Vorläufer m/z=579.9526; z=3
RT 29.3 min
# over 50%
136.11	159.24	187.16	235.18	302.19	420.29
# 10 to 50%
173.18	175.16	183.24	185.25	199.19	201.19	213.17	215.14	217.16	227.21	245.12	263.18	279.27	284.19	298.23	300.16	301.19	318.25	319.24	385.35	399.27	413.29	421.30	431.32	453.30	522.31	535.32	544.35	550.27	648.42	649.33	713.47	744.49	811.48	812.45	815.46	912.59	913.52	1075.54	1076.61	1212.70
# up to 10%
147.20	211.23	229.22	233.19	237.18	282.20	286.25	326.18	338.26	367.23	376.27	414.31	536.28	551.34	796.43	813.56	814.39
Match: LPDSLHYTYLDTSGR [99%]
Modifications: none
Chemical formula: C77H116N20O26
Theoretical neutral mass: 1736.8370 Da
Precursor mass error: -0.6 ppm
Backbone bonds with an ion: 12 of 14
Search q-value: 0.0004
Source protein: Dolichyl-diphosphooligosaccharide--protein glycosyltransferase subunit 1 (Rpn1, A0A7M6UGK8)
Protein's organism: Apis mellifera
Observed mass: 1736.836 Da
Residues the ladder does not order: L1-P2, S13-G14
Fragment ions: 175.16 y1 | 319.24 y3 | 420.29 y4 | 535.32 y5 | 648.42 y6 | 811.48 y7 | 912.59 y8 | 1075.54 y9 | 1212.70 y10 | 211.23 b2 | 326.18 b3 | 413.29 b4 | 215.14 y2-17 | 301.19 y3-18 | 302.19 y3-17 | 183.24 a2 | 298.23 a3 | 136.11 imm. Y | 421.30 y4 isotope | 536.28 y5 isotope | 649.33 y6 isotope | 812.45 y7 isotope | 913.52 y8 isotope | 1076.61 y9 isotope

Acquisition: In terms of species, the sample is from Apis mellifera. Sample conditions: material: hemocytes; extract: cell-surface tryptic shaving peptides. The digest was prepared with trypsin. The mass spectrometer used was Orbitrap Exploris 240, with HCD as the fragmentation method. Fragment m/z values are accurate only to about 0.5.